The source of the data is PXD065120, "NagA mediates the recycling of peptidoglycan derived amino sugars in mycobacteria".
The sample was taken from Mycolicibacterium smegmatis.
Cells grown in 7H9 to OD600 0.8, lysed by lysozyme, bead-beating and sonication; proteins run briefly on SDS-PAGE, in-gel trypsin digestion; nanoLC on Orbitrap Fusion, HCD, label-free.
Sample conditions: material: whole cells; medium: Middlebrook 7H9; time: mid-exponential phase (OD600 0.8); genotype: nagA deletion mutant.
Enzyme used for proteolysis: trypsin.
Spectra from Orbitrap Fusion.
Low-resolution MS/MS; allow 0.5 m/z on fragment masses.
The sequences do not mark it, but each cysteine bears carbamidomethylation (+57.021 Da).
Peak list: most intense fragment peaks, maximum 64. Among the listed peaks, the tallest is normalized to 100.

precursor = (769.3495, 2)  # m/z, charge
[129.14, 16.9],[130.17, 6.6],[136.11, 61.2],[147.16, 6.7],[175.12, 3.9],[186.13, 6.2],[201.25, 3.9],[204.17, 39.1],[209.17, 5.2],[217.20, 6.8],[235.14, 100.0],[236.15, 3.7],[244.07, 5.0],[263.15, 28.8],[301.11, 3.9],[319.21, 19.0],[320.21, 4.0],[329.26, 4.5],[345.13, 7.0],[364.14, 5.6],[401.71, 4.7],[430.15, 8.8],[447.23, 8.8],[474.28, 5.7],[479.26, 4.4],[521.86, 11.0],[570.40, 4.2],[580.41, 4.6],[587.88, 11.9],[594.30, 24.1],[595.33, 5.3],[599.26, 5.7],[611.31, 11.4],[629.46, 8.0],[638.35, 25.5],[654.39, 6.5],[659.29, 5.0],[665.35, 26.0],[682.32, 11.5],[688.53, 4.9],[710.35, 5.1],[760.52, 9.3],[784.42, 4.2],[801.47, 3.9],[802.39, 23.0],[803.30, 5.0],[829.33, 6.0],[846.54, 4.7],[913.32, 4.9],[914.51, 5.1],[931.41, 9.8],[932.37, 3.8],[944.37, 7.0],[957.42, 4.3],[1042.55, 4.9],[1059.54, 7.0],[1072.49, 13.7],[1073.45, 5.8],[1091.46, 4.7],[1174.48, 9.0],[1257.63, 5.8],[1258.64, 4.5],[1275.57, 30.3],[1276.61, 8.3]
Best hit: YVTDQEHAFQDGK
P(correct): 0.99
Modifications: none | Matched intensity: 66% | Precursor neutral mass: 1536.684 Da
Labelled peaks:
| m/z | ion |
|---|---|
| 129.14 | y1-H2O |
| 147.16 | y1 |
| 186.13 | y2-H2O |
| 204.17 | y2 |
| 235.14 | a2 |
| 263.15 | b2 |
| 301.11 | y3-H2O |
| 319.21 | y3 |
| 364.14 | b3 |
| 401.71 | y7++ |
| 430.15 | y4-NH3 |
| 447.23 | y4 |
| 479.26 | b4 |
| 587.88 | y10++ |
| 594.30 | y5 |
| 595.33 | y5 iso1 |
| 638.35 | y11++ |
| 665.35 | y6 |
| 760.52 | prec-H2O++ |
| 784.42 | y7-H2O |
| 802.39 | y7 |
| 803.30 | y7 iso1 |
| 931.41 | y8 |
| 932.37 | y8 iso1 |
| 944.37 | b8 |
| 1042.55 | y9-NH3 |
| 1059.54 | y9 |
| 1091.46 | b9 |
| 1174.48 | y10 |
| 1257.63 | y11-H2O |
| 1275.57 | y11 |
| 1276.61 | y11 iso1 |